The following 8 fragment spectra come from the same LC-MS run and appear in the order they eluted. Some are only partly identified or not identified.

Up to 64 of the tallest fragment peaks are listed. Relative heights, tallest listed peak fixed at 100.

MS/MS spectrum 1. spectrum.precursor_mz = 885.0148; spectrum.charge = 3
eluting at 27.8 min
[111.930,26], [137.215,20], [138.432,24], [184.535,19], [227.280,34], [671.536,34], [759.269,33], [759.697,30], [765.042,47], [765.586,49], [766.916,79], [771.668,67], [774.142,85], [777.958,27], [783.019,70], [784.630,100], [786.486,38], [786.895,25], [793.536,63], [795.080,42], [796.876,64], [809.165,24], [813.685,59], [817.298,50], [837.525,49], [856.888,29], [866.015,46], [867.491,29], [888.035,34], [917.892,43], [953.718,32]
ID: unidentified

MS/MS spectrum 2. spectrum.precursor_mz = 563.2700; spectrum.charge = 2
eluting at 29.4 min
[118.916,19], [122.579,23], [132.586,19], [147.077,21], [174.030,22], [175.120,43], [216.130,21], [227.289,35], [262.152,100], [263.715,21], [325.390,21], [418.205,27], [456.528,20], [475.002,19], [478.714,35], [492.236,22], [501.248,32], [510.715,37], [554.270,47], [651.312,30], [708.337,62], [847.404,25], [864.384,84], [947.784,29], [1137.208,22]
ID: SSSRGPYESR
Est. probability: 80%
Peaks accounted for: 175.12 y1, 262.15 y2, 651.31 y5, 708.34 y6, 418.21 b4, 864.38 b8, 847.40 y7-NH3, 147.08 a2, 554.27 prec-H2O++

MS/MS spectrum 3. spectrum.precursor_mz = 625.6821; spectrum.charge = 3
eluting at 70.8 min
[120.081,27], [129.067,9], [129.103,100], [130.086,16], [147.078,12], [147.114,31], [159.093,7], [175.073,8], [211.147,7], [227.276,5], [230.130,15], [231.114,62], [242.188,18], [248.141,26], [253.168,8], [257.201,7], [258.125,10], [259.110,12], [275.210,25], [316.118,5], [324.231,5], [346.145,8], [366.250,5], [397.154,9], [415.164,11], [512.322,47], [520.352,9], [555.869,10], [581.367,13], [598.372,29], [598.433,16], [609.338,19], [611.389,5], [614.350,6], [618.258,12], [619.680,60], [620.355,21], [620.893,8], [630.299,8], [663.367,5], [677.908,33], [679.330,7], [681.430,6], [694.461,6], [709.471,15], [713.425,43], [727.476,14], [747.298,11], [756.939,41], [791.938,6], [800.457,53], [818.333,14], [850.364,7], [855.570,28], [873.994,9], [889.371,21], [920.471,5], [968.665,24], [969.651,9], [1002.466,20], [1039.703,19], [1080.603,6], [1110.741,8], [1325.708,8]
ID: QFSSADEAALKEPIIKK
Est. probability: 99%
Share of listed intensity explained: 71%
Bonds covered: 13 of 16
Protein match: Methylcrotonoyl-CoA carboxylase beta chain, mitochondrial (MCCC2, Q9HCC0)
Protein positions: 496-512
Order not shown by the fragments: D6-E7, P13-I15
Peaks accounted for: 147.11 y1, 275.21 y2, 598.43 y5, 727.48 y6, 855.57 y7, 968.67 y8, 1039.70 y9, 520.35 y9++, 1110.74 y10, 555.87 y10++, 677.91 y12++, 713.43 y13++, 756.94 y14++, 800.46 y15++, 873.99 y16++, 129.10 y1-H2O, 130.09 y1-NH3, 257.20 y2-H2O, 709.47 y6-H2O, 611.39 y11-H2O++, 791.94 y15-NH3++, 258.13 b2-H2O, 259.11 b2-NH3, 346.15 b3-NH3, 618.26 b6-H2O, 747.30 b7-H2O, 818.33 b8-H2O, 889.37 b9-H2O, 1002.47 b10-H2O, 630.30 b12-H2O++, 679.33 b13-NH3++, 248.14 a2, 619.68 prec-H2O+++, 147.08 int SS-CO, 175.07 int SS, 211.15 int PI, 242.19 int LK, 316.12 int ADE, 324.23 int PII, 120.08 F immonium

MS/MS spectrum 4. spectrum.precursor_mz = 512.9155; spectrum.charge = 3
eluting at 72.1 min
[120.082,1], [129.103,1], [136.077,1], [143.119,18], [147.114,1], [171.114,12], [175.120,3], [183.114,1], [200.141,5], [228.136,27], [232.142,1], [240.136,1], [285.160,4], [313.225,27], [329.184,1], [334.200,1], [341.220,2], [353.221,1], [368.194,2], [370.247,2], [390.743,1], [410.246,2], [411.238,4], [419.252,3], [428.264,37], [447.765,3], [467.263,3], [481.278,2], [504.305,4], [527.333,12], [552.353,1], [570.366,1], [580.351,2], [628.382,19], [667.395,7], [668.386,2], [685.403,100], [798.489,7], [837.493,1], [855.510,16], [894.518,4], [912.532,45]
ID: no confident match

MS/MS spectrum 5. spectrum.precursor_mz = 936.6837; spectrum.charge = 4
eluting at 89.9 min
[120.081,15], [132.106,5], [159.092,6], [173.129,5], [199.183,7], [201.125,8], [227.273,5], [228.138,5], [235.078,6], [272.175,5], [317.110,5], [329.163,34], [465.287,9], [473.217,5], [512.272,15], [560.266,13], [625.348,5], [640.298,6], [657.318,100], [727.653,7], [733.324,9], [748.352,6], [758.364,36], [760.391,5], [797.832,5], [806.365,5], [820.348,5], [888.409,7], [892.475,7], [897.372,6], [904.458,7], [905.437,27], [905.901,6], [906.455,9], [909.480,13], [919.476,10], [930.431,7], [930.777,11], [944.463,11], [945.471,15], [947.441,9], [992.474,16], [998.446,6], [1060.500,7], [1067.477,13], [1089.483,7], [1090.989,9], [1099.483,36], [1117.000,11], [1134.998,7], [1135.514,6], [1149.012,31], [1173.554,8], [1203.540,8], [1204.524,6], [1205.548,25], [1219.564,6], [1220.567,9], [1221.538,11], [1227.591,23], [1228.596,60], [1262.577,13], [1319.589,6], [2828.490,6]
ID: M(ox)SFSSNLNHYGM(ox)THVASVSDVLLDNSFTPPC(cam)QR
Est. probability: 90%
Share of listed intensity explained: 52%
Bonds covered: 14 of 32
Protein match: Acetyl-CoA carboxylase 1 (ACACA, Q13085)
Protein positions: 1200-1232
Order not shown by the fragments: M1-S2, F3-N8, H9-H14, V15-V18, S19-D20, P30-R33
Peaks accounted for: 560.27 y4, 657.32 y5, 329.16 y5++, 758.36 y6, 905.44 y7, 992.47 y8, 1221.54 y10, 235.08 b2, 897.37 b8, 820.35 b14++, 998.45 b18++, 1099.48 b20++, 733.32 b20+++, 1149.01 b21++, 1205.55 b22++, 1319.59 b24++, 640.30 y5-NH3, 888.41 y7-NH3, 1089.48 y9-NH3, 1203.54 y10-H2O, 1204.52 y10-NH3, 228.14 int NL, 317.11 int DNS, 120.08 F immonium

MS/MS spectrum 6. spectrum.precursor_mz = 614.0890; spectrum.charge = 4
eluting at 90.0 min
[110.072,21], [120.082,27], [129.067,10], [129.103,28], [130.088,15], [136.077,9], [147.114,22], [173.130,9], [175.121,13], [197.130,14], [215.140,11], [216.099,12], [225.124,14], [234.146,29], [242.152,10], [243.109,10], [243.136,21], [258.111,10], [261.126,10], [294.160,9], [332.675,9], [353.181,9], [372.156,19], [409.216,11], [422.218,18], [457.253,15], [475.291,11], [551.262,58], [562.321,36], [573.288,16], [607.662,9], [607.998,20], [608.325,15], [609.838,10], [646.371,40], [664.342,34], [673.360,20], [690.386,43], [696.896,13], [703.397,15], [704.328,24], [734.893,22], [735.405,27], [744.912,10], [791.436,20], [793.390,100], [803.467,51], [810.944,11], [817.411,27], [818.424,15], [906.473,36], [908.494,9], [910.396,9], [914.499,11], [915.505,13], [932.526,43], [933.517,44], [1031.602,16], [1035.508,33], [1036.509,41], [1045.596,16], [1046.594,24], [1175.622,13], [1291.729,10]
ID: QGPLHGMLINTPYVTKDLLQSK
Est. probability: 90%
Share of listed intensity explained: 26%
Bonds covered: 7 of 21
Protein match: Acetyl-CoA carboxylase 1 (ACACA, Q13085)
Protein positions: 1565-1586
Order not shown by the fragments: Q1-G6, M7-N10, P12-K16, D17-L18, L19-Q20
Peaks accounted for: 147.11 y1, 234.15 y2, 475.29 y4, 703.40 y6, 1291.73 y11, 646.37 y11++, 696.90 y12++, 932.53 y16++, 129.10 y1-H2O, 130.09 y1-NH3, 744.91 y13-H2O++, 573.29 b6-NH3, 704.33 b7-NH3, 817.41 b8-NH3, 609.84 prec-NH3++++, 110.07 H immonium, 136.08 Y immonium

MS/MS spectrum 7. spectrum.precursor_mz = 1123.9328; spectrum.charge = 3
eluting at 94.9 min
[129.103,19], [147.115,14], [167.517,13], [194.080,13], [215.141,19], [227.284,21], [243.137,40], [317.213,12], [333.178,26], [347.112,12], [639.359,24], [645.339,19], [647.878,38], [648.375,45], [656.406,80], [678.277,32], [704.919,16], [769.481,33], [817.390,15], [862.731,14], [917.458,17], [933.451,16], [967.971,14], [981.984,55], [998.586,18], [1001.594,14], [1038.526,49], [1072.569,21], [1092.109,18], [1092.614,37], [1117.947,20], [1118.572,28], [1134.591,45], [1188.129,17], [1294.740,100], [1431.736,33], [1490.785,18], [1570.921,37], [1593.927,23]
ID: LELDDPSKVHPAEPFTGELPAQQTLPILGEK
Est. probability: 90%
Share of listed intensity explained: 64%
Bonds covered: 12 of 30
Protein match: Acetyl-CoA carboxylase 2 (ACACB, O00763)
Protein positions: 961-991
Order not shown by the fragments: L1-E2, L3-H10, P11-E13, P14-T16, P20-Q22, Q23-T24, P26-L28, G29-E30
Peaks accounted for: 147.12 y1, 333.18 y3, 656.41 y6, 769.48 y7, 998.59 y9, 1294.74 y12, 647.88 y12++, 1593.93 y15, 243.14 b2, 1134.59 b10, 1431.74 b13, 917.46 b17++, 981.98 b18++, 1038.53 b19++, 129.10 y1-H2O, 639.36 y6-NH3, 215.14 a2, 1117.95 prec-H2O+++, 648.38 y12++ M+1

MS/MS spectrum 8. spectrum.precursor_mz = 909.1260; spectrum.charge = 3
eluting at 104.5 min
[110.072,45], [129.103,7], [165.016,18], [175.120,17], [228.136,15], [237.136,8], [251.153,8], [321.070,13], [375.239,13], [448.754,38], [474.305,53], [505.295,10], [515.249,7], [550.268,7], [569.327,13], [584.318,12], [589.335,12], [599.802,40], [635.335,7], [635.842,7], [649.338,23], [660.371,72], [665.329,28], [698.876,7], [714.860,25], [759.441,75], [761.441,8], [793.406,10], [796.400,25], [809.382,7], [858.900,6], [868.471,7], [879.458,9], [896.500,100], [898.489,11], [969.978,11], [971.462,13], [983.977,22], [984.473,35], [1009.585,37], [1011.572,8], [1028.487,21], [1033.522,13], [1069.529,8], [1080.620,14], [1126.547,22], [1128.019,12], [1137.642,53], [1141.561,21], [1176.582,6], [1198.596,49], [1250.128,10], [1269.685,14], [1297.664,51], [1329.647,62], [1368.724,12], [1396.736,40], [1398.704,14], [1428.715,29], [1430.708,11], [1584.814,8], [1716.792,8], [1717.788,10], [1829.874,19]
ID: IHSGEKPYVC(cam)KEC(cam)GKAFTQSTGLK
Est. probability: 60%
Peaks accounted for: 1080.62 y10, 1137.64 y11, 569.33 y11++, 1297.66 y12, 649.34 y12++, 251.15 b2, 1428.72 b12, 714.86 b12++, 129.10 y1-H2O, 110.07 H immonium

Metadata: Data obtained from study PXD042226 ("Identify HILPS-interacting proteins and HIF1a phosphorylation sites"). The sample was prepared from Homo sapiens. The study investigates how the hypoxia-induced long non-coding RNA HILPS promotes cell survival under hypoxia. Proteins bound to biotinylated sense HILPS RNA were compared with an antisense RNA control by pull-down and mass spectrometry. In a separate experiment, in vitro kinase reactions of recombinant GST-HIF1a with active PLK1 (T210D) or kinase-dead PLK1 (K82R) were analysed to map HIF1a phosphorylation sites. Experimental condition: material: RNA pull-down eluate; treatment: bait: biotinylated antisense HILPS RNA (control). The digest was prepared with trypsin. Mass spectrometer: Q Exactive. Fragmentation method: HCD.